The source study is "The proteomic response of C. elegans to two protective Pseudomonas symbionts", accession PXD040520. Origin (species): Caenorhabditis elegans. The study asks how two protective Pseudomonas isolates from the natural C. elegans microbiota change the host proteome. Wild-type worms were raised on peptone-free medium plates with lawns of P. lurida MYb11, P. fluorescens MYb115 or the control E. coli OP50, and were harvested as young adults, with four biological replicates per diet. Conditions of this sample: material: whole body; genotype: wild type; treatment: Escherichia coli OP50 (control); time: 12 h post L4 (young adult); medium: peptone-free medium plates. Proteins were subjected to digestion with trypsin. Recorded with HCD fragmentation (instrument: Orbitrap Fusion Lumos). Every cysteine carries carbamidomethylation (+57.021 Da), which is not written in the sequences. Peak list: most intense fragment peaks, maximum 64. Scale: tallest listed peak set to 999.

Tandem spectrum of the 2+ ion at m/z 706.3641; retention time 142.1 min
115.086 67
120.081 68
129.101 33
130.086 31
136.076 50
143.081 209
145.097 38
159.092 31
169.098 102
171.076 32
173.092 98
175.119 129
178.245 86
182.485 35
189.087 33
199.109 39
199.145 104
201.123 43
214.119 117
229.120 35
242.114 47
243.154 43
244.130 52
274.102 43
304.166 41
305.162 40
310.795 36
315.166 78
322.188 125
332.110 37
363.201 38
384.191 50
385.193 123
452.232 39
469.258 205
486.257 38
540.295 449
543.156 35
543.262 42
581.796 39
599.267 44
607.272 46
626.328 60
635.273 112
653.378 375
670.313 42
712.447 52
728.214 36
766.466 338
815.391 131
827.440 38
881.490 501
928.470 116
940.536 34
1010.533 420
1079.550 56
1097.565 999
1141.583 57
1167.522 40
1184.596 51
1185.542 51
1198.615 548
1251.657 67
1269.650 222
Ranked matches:
  AAATSEDLLAFFR (prob. 0.99)
Elemental formula: C64H98N16O20 | Calculated mass: 1410.7143 Da | Backbone bonds with an ion: 11 of 12 | Protein's organism: Caenorhabditis elegans | Residues whose order the peaks leave open: none
Fragment matches: 115.086 is a2, 120.081 is imm. F, 143.081 is b2, 145.097 is int(AT-CO), 171.076 is int(TS-H2O), 173.092 is int(AT), 175.119 is y1, 189.087 is int(TS), 201.123 is int(DL-CO), 214.119 is b3, 229.120 is int(DL), 244.130 is int(AAT), 305.162 is y2-NH3, 315.166 is b4, 322.188 is y2, 332.110 is int(SED), 384.191 is b5-H2O, 452.232 is y3-NH3, 469.258 is y3, 540.295 is y4, 626.328 is y11-H2O^2+, 653.378 is y5, 766.466 is y6, 881.490 is y7, 1010.533 is y8, 1079.550 is y9-H2O, 1097.565 is y9, 1198.615 is y10, 1269.650 is y11